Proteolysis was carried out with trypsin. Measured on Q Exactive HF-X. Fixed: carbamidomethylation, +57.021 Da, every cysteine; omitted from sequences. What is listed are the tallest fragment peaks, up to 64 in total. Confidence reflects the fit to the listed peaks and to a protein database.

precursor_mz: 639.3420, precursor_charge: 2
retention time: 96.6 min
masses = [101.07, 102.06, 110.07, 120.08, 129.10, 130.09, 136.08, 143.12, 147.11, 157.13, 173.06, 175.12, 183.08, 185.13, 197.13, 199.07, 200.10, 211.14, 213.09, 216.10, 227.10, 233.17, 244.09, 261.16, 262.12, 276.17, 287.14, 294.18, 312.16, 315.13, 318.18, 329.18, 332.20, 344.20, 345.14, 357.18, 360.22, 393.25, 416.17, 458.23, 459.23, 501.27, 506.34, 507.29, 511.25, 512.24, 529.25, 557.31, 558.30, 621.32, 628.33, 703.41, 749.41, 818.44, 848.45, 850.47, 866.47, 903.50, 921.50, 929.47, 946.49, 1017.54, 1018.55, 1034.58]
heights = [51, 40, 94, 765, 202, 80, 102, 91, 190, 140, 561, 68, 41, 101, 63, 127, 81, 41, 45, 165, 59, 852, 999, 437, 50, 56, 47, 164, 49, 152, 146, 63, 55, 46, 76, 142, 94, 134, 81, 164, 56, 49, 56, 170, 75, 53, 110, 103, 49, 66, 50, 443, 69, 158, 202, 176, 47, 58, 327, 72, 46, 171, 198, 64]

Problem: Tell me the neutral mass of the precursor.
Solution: The neutral mass is 1276.669 Da, from (m/z − 1.00728) × 2.

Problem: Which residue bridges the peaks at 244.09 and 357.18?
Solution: The match is leucine or isoleucine (L/I): gap 113.09, residue mass 113.08.

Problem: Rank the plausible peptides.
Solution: N(deam)GAIATNELVFK
Confidence in the match: almost certain, 98%

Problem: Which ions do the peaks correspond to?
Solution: b3 at 244.09, imm. F at 120.08, b2 at 173.06, y8 at 921.50, y1-H2O at 129.10, y1 at 147.11, y7 at 850.47, a3 at 216.10, y2 at 294.18, b4 at 357.18, AI-CO internal at 157.13, y3 at 393.25, AI internal at 185.13, y1-NH3 at 130.09, TNE internal at 345.14, b6-H2O at 511.25, y9 at 1034.58, a4 at 329.18, y8-H2O at 903.50, y4 at 506.34, y2-H2O at 276.17, ATN internal at 287.14, imm. E at 102.06

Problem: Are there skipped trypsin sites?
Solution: None.